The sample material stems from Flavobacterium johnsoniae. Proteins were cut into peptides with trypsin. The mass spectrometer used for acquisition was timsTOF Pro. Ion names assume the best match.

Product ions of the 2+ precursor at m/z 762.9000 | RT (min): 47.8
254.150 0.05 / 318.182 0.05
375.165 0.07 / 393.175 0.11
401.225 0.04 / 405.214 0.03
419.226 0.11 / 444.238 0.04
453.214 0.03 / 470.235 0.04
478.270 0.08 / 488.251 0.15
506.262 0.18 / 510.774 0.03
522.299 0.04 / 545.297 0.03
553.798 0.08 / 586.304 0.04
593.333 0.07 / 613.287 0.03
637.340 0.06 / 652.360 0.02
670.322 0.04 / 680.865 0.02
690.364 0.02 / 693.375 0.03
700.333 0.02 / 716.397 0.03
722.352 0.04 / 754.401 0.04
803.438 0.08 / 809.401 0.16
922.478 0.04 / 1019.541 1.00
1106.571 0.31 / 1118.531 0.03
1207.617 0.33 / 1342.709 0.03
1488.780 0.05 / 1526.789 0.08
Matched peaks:
y4: 522.299
y5: 593.333
y7: 809.401
y8: 922.478
y9: 1019.541
y10: 1106.571
y10²⁺: 553.798
y11: 1207.617
b3: 318.182
b4: 419.226
b5: 506.262
b7: 716.397
b8: 803.438
b11: 1118.531
y13-NH3²⁺: 680.865
b4-H2O: 401.225
b5-H2O: 488.251
precursor-NH3²⁺: 754.401
int PISEAD: 613.287
What it could be:
1. FGITSPISEADFIK | confident
Mods: none; Calculated mass: 1523.7872 Da; Bond coverage: 9 of 13; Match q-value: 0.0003; Source protein: Protein translocase subunit SecA (secA, A5F9W6); Protein positions: 859-872; Taxon: Flavobacterium johnsoniae; Cleavage: one end was not made by the enzyme